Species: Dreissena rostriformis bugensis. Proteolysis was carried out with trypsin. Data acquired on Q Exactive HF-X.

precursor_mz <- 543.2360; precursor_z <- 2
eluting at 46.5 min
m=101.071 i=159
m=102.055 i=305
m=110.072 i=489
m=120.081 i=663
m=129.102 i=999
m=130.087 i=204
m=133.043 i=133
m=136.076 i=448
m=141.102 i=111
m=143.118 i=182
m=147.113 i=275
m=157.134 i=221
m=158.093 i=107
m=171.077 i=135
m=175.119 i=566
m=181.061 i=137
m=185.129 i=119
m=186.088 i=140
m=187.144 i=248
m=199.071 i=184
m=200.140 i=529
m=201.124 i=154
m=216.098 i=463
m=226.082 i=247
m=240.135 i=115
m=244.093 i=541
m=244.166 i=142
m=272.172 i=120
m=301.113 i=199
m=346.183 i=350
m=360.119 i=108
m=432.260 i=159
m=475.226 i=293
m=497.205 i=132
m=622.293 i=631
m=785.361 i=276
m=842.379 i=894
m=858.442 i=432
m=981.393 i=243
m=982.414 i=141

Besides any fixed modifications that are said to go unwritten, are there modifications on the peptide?
None to report.

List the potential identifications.
NEGYFEGNR
P(correct): 0.99

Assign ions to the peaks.
y1	175.119
y3	346.183
y4	475.226
y5	622.293
y6	785.361
y7	842.379
b2	244.093
b3	301.113
y1-17	158.093
b2-18	226.082
a2	216.098
EGYF internal	497.205
Imm-E	102.055
Imm-F	120.081
Imm-Y	136.076